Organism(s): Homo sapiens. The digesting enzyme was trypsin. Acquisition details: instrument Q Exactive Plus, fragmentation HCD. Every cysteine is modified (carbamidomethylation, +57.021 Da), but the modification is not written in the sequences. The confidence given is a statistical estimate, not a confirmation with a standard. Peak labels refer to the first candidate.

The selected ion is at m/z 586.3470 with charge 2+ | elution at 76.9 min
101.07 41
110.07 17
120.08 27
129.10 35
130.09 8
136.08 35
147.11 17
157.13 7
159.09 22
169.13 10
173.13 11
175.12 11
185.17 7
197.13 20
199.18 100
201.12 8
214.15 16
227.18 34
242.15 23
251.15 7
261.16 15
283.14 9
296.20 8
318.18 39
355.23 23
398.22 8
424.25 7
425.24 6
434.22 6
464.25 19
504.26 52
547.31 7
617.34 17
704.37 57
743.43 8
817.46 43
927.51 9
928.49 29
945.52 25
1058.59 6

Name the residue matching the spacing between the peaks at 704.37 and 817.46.
The separation is 113.09, consistent with leucine or isoleucine (L/I) at residue mass 113.08.

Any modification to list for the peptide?
None to report.

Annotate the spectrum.
m/z 101.07: immonium Q
m/z 129.10: y1-H2O
m/z 130.09: y1-NH3
m/z 147.11: y1
m/z 159.09: immonium W
m/z 173.13: int(IS-CO)
m/z 199.18: a2
m/z 201.12: int(IS)
m/z 214.15: int(LQ-CO)
m/z 227.18: b2
m/z 242.15: int(LQ)
m/z 261.16: y2
m/z 318.18: y3
m/z 355.23: b3
m/z 464.25: y8-H2O++
m/z 504.26: y4
m/z 617.34: y5
m/z 704.37: y6
m/z 817.46: y7
m/z 927.51: y8-H2O
m/z 928.49: y8-NH3
m/z 945.52: y8
m/z 1058.59: y9

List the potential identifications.
- LLQISLWGNK 99%

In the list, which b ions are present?
b2 and b3.

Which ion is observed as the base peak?
Ion a2 is the peak at m/z 199.18: the first 2 residues (LL), charge 1+, minus CO.